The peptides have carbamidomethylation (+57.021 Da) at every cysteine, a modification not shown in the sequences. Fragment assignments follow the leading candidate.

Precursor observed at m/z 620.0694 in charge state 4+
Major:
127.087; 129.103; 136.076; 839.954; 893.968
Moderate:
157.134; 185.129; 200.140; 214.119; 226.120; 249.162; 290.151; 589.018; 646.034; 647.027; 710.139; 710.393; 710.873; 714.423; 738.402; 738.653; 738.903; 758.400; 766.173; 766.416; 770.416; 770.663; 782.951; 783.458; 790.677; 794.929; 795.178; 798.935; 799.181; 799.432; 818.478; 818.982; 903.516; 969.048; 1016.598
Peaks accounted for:
* 903.516 = y8
* 1016.598 = y9 +L
* 893.968 = y15++
* 214.119 = b2 +VN
* 129.103 = y1-H2O
* 136.076 = Y immonium
Peptide call: VNSYNISDNYYKLGLEELKSK
Assignment confidence: toss-up, 60%

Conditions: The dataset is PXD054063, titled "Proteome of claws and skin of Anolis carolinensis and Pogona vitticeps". The study's record names Anolis carolinensis and Pogona vitticeps. Sample details: material: back skin. Enzymatic digestion was performed using trypsin. Tandem mass spectra were obtained on Orbitrap Exploris 480 by means of HCD fragmentation.